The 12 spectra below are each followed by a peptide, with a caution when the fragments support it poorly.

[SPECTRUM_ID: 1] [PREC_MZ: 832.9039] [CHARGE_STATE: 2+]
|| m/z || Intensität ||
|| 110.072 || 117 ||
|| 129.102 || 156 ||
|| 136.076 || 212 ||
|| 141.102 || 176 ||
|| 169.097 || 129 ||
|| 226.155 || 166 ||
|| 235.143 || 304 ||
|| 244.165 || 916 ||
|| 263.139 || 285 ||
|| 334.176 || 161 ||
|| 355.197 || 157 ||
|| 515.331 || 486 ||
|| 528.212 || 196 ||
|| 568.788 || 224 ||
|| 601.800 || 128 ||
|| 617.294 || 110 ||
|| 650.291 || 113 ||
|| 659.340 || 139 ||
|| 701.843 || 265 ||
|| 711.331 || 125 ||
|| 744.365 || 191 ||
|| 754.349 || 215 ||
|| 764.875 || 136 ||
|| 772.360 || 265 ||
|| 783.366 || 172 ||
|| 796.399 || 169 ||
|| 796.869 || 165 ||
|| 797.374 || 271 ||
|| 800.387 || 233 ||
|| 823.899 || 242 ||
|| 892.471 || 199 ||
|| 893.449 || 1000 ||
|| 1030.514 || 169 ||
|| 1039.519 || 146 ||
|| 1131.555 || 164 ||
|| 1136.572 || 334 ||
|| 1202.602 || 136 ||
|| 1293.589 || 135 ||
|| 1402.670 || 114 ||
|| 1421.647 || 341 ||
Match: VYAEATHPHSAQ[Deamidated]QPK (confidence 85%); or VYAEATHPHSAQQ[Deamidated]PK (confidence 10%)
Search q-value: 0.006
Protein: Large ribosomal subunit protein uL13 (rplM, Q2SZ69)
Neutral mass: 1663.793 Da
Fragment annotation, taking the likeliest candidate: 244.165 [y_2 +PK], 659.340 [y_6], 796.399 [y_7 +H], 893.449 [y_8 +P], 1030.514 [y_9 +H], 1131.555 [y_10 +T], 1202.602 [y_11 +A], 601.800 [y_11++], 1402.670 [y_13 +AE], 701.843 [y_13++], 783.366 [y_14++ +Y], 263.139 [b_2 +VY], 334.176 [b_3 +A], 772.360 [b_7], 1293.589 [b_12], 1421.647 [b_13 +Q], 711.331 [b_13++], 129.102 [y_1-H2O], 226.155 [y_2-H2O], 355.197 [y_3-NH3], 617.294 [b_6-H2O], 754.349 [b_7-H2O], 235.143 [a_2], 744.365 [a_7], 823.899 [precursor-H2O++], 650.291 [internal PHSAQ[Deamidated]Q], 110.072 [immonium H], 136.076 [immonium Y]

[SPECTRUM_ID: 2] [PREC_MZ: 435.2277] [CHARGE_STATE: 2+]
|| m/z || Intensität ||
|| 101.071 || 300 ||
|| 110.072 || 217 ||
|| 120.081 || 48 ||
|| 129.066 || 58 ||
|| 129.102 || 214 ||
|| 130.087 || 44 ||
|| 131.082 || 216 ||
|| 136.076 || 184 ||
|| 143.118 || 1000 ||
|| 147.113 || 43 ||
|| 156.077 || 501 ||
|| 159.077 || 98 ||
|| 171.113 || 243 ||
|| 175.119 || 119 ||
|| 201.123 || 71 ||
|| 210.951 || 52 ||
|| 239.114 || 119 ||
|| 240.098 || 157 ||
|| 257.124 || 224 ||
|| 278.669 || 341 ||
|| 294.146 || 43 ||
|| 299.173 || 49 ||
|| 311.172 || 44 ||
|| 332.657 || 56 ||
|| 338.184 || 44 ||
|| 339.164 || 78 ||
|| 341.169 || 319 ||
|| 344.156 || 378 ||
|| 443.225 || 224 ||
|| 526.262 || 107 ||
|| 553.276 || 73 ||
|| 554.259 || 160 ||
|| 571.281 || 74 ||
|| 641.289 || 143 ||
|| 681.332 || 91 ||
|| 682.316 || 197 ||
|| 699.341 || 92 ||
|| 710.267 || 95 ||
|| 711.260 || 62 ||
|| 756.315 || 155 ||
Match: GIQQVSTH (confidence 99%)
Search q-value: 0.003
Protein: Tim44-like domain protein (C7S16_2918, A0AAW9CUZ7)
Neutral mass: 868.441 Da
Peptide ends: one end was not made by the enzyme
Fragment annotation: 156.077 [y_1 +H], 257.124 [y_2 +T], 344.156 [y_3 +S], 443.225 [y_4 +V], 571.281 [y_5 +Q], 699.341 [y_6 +Q], 171.113 [b_2 +GI], 299.173 [b_3 +Q], 239.114 [y_2-H2O], 553.276 [y_5-H2O], 554.259 [y_5-NH3], 681.332 [y_6-H2O], 682.316 [y_6-NH3], 341.169 [y_6-H2O++], 143.118 [a_2], 101.071 [immonium Q], 110.072 [immonium H]

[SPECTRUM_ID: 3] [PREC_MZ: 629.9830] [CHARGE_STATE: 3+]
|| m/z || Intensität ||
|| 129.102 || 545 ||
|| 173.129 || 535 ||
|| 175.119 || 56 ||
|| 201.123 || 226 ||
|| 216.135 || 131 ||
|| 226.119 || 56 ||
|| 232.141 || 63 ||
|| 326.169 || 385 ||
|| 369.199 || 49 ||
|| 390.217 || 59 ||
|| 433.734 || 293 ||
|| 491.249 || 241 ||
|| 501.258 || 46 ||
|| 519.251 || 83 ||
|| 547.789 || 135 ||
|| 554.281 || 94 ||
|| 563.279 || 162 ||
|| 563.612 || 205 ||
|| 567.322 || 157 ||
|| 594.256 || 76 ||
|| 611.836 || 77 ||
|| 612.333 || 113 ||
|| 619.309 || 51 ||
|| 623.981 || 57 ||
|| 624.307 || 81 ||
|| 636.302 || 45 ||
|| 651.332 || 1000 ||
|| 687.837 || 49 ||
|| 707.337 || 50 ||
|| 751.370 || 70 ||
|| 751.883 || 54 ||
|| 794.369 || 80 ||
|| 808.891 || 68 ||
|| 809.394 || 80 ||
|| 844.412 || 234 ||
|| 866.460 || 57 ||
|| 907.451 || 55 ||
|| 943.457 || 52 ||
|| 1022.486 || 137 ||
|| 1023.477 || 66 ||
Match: SLADKC[Trioxidation]KLDSKPGQHGR (confidence 90%)
Protein: Small ribosomal subunit protein uS4 (rpsD, Q2SU52)
Neutral mass: 1886.927 Da
Fragment annotation: 175.119 [y_1 +R], 232.141 [y_2 +G], 369.199 [y_3 +H], 554.281 [y_5 +GQ], 651.332 [y_6 +P], 326.169 [y_6++], 390.217 [y_7++ +K], 866.460 [y_8 +S], 433.734 [y_8++], 491.249 [y_9++ +D], 547.789 [y_10++ +L], 611.836 [y_11++ +K], 808.891 [y_14++ +DKC[Trioxidation]], 844.412 [y_15++ +A], 563.279 [y_15+++], 201.123 [b_2 +SL], 794.369 [b_7], 907.451 [b_8 +L], 1022.486 [b_9 +D], 619.309 [b_11++ +SK], 687.837 [b_13-NH3++], 173.129 [a_2], 623.981 [precursor-H2O+++], 624.307 [precursor-NH3+++], 216.135 [internal SK], 563.612 [y_15+++ 13C], 612.333 [y_11++ 13C], 809.394 [y_14++ 13C]

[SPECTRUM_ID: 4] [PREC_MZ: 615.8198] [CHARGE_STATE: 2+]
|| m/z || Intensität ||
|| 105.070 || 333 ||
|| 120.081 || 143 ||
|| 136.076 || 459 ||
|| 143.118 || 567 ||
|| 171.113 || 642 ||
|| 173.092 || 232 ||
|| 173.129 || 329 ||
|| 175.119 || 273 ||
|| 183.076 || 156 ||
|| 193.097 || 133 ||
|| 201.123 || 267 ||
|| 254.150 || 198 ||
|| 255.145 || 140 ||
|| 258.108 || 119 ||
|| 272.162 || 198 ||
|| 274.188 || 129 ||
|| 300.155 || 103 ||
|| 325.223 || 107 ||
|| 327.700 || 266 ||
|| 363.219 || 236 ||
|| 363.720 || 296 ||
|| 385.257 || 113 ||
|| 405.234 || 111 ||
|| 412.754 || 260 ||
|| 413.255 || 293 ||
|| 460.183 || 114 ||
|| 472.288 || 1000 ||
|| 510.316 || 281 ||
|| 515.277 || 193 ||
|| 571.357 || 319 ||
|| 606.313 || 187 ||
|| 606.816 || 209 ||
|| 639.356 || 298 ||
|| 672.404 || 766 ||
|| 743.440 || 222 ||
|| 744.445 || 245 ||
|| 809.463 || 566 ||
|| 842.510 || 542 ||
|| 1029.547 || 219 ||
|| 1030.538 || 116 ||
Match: EAGYGLEHVVR picked at isotope +1 (confidence 99%)
Protein: Endoribonuclease L-PSP family protein (C7S16_2927, A0AAW9CZ92)
Neutral mass: 1229.625 Da (M+1 peak)
Fragment annotation: 175.119 [y_1 +R], 274.188 [y_2 +V], 510.316 [y_4 +HV], 639.356 [y_5 +E], 809.463 [y_7 +GL], 405.234 [y_7++], 1029.547 [y_9 +GY], 515.277 [y_9++], 258.108 [b_3 +EAG], 183.076 [b_2-H2O], 460.183 [b_5-H2O], 173.092 [a_2], 606.313 [precursor-H2O++], 300.155 [internal GLE], 136.076 [immonium Y], 606.816 [precursor-H2O++ 13C]

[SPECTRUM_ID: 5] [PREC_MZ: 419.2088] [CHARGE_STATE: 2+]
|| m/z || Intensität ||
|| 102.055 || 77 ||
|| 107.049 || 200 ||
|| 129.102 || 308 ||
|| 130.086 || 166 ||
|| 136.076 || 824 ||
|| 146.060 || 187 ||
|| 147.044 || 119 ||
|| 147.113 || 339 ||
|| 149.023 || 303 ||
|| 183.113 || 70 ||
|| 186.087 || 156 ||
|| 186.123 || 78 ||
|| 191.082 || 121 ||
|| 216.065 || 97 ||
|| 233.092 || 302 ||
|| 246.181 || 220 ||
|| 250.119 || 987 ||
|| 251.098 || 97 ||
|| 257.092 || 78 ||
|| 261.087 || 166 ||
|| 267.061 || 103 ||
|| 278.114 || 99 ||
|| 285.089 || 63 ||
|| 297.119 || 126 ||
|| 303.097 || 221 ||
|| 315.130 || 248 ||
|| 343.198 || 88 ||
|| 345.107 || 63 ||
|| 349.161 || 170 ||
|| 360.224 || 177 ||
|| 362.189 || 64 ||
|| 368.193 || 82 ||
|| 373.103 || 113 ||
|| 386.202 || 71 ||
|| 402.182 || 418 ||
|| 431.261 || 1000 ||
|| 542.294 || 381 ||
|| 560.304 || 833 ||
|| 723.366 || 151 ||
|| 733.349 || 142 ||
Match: NYEANVK (confidence 99%)
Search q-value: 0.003
Protein: Gram-negative porin family protein (C7S16_4440, A0AAW9CL64)
Neutral mass: 836.403 Da
Peptide ends: one end was not made by the enzyme
Fragment annotation: 147.113 [y_1 +K], 246.181 [y_2 +V], 360.224 [y_3 +N], 431.261 [y_4 +A], 560.304 [y_5 +E], 723.366 [y_6 +Y], 362.189 [y_6++], 278.114 [b_2 +NY], 129.102 [y_1-H2O], 130.086 [y_1-NH3], 343.198 [y_3-NH3], 542.294 [y_5-H2O], 261.087 [b_2-NH3], 250.119 [a_2], 186.087 [internal AN], 297.119 [internal EAN-H2O], 315.130 [internal EAN], 102.055 [immonium E], 136.076 [immonium Y]

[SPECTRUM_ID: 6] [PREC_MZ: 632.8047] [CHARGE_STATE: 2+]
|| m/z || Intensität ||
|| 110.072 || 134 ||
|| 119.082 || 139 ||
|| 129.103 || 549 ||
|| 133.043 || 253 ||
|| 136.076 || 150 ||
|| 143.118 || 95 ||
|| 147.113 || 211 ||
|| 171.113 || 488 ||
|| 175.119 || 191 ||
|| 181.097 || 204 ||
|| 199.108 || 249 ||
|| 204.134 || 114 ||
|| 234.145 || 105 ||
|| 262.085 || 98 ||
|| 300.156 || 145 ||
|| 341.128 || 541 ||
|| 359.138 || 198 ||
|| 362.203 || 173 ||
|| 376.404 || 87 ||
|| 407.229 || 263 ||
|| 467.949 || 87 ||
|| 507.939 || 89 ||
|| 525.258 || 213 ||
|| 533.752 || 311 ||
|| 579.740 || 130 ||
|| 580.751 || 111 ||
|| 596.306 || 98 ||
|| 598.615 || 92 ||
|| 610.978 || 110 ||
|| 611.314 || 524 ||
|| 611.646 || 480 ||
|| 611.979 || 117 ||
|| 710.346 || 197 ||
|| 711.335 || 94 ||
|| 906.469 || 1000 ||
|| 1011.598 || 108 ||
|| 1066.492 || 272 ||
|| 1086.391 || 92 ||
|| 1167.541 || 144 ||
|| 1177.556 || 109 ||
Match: PTC[Carbamidomethyl]PVNAYGASK (confidence 99%)
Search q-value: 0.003
Protein: dTDP-4-dehydrorhamnose reductase (rmlD, Q2SYI1)
Neutral mass: 1263.595 Da
Peptide ends: one end was not made by the enzyme
Fragment annotation: 147.113 [y_1 +K], 234.145 [y_2 +S], 362.203 [y_4 +GA], 525.258 [y_5 +Y], 596.306 [y_6 +A], 710.346 [y_7 +N], 906.469 [y_9 +PV], 1066.492 [y_10 +C[Carbamidomethyl]], 533.752 [y_10++], 1167.541 [y_11 +T], 199.108 [b_2 +PT], 359.138 [b_3 +C[Carbamidomethyl]], 129.103 [y_1-H2O], 181.097 [b_2-H2O], 341.128 [b_3-H2O], 171.113 [a_2], 262.085 [internal TC[Carbamidomethyl]], 133.043 [immonium C(cam)], 136.076 [immonium Y]

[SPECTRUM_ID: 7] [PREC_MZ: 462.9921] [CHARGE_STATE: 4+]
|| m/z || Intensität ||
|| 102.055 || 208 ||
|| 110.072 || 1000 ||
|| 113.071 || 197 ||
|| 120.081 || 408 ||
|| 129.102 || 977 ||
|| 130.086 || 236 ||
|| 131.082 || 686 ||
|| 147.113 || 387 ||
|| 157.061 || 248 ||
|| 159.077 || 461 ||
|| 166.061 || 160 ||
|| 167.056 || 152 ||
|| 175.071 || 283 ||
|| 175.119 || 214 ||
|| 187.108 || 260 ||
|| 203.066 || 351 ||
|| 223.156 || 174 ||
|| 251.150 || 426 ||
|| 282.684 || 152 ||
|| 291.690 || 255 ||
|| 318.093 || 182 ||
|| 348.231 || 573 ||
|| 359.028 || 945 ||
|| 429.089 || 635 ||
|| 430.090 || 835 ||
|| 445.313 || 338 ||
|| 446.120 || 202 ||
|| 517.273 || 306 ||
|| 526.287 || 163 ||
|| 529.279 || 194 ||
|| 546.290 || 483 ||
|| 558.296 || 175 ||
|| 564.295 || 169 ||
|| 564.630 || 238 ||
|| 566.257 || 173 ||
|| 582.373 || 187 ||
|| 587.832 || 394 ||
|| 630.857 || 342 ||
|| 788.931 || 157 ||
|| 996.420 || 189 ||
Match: FAQSLNEPAETLPHHR picked at isotope +2 (confidence 40%); or another sequence or form (confidence 60%)
Neutral mass: 1847.939 Da (M+2 peak)
Fragment annotation: 175.119 [y_1 +R], 546.290 [y_4 +PHH], 529.279 [y_9++], 102.055 [immonium E], 110.072 [immonium H], 120.081 [immonium F]

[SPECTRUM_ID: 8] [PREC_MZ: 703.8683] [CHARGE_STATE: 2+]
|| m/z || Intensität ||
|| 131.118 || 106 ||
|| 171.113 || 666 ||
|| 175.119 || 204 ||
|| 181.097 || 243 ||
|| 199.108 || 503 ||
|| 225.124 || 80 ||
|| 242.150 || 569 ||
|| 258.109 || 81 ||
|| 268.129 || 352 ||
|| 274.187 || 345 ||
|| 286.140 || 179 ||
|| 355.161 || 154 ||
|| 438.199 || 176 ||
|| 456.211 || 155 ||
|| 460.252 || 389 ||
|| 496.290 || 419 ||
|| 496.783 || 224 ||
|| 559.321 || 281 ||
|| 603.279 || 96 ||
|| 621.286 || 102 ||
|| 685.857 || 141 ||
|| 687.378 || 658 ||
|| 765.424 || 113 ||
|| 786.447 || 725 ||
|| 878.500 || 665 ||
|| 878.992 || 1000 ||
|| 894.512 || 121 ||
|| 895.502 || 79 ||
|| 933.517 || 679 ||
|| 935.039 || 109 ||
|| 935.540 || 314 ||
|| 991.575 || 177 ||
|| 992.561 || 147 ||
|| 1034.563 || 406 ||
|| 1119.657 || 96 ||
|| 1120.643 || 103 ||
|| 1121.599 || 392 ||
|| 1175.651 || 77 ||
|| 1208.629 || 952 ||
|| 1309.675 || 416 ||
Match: PTSSTFVQVGEVR (confidence 99%)
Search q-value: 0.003
Protein: TonB-dependent siderophore receptor family protein (C7S16_0599, A0AAW9D3B9)
Neutral mass: 1405.722 Da
Peptide ends: one end was not made by the enzyme
Fragment annotation: 175.119 [y_1 +R], 274.187 [y_2 +V], 460.252 [y_4 +GE], 559.321 [y_5 +V], 687.378 [y_6 +Q], 786.447 [y_7 +V], 933.517 [y_8 +F], 1034.563 [y_9 +T], 1121.599 [y_10 +S], 1208.629 [y_11 +S], 1309.675 [y_12 +T], 199.108 [b_2 +PT], 286.140 [b_3 +S], 621.286 [b_6 +STF], 181.097 [b_2-H2O], 268.129 [b_3-H2O], 355.161 [b_4-H2O], 456.211 [b_5-H2O], 603.279 [b_6-H2O], 171.113 [a_2]

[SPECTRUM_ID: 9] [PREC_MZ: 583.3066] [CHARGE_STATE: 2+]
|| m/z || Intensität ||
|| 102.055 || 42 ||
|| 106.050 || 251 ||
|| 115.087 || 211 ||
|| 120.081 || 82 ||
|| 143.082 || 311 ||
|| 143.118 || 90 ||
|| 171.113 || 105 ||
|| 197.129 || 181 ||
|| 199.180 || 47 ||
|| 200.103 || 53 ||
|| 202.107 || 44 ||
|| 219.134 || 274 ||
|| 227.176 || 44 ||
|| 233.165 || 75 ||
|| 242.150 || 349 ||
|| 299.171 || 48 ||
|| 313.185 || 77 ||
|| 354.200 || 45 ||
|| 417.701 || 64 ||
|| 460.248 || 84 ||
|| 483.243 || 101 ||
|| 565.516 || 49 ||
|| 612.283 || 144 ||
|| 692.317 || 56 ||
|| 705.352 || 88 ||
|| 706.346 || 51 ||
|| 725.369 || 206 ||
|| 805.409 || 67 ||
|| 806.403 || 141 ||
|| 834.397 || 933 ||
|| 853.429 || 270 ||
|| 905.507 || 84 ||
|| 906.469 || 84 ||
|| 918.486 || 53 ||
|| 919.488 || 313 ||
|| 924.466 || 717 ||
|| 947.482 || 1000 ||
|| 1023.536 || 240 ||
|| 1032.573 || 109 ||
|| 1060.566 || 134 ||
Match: AAVAQIEELLS and a sodium ion in place of a proton (+21.982 Da), position not fixed by the fragments (confidence 90%)
Protein: Large ribosomal subunit protein uL4 (rplD, Q2SU28)
Neutral mass: 1164.599 Da
Fragment annotation: 106.050 [y_1 +S], 219.134 [y_2 +L], 612.283 [y_5 +E[Cation:Na]EL], 725.369 [y_6 +I], 853.429 [y_7 +Q], 924.466 [y_8 +A], 1023.536 [y_9 +V], 143.082 [b_2 +AA], 242.150 [b_3 +V], 313.185 [b_4 +A], 705.352 [b_7 +QIE[Cation:Na]], 834.397 [b_8 +E], 947.482 [b_9 +L], 1060.566 [b_10 +L], 115.087 [a_2], 806.403 [a_8], 919.488 [a_9], 1032.573 [a_10], 143.118 [internal AV-CO], 171.113 [internal AV], 199.180 [internal LL-CO], 200.103 [internal AQ], 227.176 [internal LL], 299.171 [internal VAQ], 102.055 [immonium E]

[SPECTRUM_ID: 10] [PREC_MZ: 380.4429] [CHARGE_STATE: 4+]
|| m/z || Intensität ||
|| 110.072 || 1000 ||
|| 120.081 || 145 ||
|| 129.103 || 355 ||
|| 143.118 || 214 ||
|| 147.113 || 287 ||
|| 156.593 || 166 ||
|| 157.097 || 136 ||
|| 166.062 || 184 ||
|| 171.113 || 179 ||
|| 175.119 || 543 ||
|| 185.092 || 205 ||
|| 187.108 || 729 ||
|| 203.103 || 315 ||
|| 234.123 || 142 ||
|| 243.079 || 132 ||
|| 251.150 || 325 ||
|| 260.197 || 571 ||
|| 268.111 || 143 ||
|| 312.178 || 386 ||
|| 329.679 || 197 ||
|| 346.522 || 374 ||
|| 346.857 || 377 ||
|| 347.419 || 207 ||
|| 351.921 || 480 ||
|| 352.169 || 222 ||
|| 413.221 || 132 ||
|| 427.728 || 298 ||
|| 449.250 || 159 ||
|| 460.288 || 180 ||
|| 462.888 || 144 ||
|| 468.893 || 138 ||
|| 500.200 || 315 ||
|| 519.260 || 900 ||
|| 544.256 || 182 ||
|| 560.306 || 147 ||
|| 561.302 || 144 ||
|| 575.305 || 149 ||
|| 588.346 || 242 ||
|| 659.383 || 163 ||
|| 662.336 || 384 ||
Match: LHTEPDRDELHR picked at isotope +1 (confidence 99%)
Protein: PTS IIA-like nitrogen-regulatory protein PtsN (ptsN, A0AAW9D1Y1)
Neutral mass: 1517.742 Da (M+1 peak)
Fragment annotation: 175.119 [y_1 +R], 312.178 [y_2 +H], 156.593 [y_2++], 413.221 [y_6++], 519.260 [y_8++ +PD], 468.893 [y_11+++ +HTE], 351.921 [y_11++++], 251.150 [b_2 +LH], 110.072 [immonium H], 352.169 [y_11++++ 13C]

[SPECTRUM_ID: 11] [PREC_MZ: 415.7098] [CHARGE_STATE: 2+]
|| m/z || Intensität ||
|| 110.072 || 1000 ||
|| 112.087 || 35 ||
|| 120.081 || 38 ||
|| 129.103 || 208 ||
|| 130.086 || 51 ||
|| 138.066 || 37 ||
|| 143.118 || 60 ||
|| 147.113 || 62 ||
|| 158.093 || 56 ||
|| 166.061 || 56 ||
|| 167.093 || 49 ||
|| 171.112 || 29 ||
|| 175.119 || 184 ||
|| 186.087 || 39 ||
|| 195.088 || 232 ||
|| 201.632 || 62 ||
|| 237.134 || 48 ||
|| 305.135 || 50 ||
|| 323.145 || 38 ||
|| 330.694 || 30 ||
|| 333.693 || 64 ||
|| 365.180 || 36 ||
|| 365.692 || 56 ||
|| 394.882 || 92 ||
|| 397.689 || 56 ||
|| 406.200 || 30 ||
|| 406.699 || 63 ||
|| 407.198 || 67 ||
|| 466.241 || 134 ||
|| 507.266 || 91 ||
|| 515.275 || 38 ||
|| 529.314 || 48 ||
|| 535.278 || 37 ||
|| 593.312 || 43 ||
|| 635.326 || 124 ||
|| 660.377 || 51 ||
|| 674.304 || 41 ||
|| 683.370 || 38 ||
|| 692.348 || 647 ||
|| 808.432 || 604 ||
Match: HGQFQGR picked at isotope +1 (confidence 95%)
Protein: TIR domain-containing protein (BTH_I3242, Q2STL3)
Neutral mass: 829.405 Da (M+1 peak)
Fragment annotation: 175.119 [y_1 +R], 507.266 [y_4 +FQG], 635.326 [y_5 +Q], 692.348 [y_6 +G], 195.088 [b_2 +HG], 323.145 [b_3 +Q], 158.093 [y_1-NH3], 305.135 [b_3-H2O], 167.093 [a_2], 406.200 [precursor-H2O++], 186.087 [internal GQ], 110.072 [immonium H], 112.087 [immonium R-NH3], 120.081 [immonium F], 406.699 [precursor-H2O++ 13C]

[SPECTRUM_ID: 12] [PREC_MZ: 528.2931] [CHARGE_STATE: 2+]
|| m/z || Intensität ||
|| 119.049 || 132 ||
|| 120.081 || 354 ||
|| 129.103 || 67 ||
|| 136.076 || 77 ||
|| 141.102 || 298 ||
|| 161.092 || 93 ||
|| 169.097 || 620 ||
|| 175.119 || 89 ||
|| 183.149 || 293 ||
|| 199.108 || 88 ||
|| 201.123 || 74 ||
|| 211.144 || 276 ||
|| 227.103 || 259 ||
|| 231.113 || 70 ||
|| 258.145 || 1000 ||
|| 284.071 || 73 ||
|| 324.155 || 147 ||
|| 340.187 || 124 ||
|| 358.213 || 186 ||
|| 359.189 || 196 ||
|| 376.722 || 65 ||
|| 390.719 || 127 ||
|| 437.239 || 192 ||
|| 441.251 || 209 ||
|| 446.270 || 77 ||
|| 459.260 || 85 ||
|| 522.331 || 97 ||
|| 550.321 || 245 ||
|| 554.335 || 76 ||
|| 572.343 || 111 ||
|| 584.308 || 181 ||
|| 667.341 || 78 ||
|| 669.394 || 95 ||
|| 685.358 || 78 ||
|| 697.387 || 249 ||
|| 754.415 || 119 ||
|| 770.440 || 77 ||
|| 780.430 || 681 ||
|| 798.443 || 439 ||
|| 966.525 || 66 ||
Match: LPEPIFTPAA (confidence 99%)
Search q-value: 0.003
Protein: Phosphoribosylaminoimidazole-succinocarboxamide synthase (purC, A0AAW9CYY4)
Neutral mass: 1054.572 Da
Peptide ends: one end was not made by the enzyme
Fragment annotation: 161.092 [y_2 +AA], 258.145 [y_3 +P], 359.189 [y_4 +T], 211.144 [b_2 +LP], 340.187 [b_3 +E], 437.239 [b_4 +P], 550.321 [b_5 +I], 697.387 [b_6 +F], 798.443 [b_7 +T], 966.525 [b_9 +PA], 780.430 [b_7-H2O], 183.149 [a_2], 522.331 [a_5], 669.394 [a_6], 770.440 [a_7], 141.102 [internal PA-CO], 169.097 [internal PA], 199.108 [internal TP], 227.103 [internal PE], 324.155 [internal PEP], 358.213 [internal PIF], 459.260 [internal PIFT], 584.308 [internal PEPIF], 685.358 [internal PEPIFT], 120.081 [immonium F]

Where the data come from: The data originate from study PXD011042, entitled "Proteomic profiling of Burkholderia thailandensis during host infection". Species listed for the study: Homo sapiens and Burkholderia thailandensis. The proteins underwent trypsin digestion. Acquisition instrument: Q Exactive.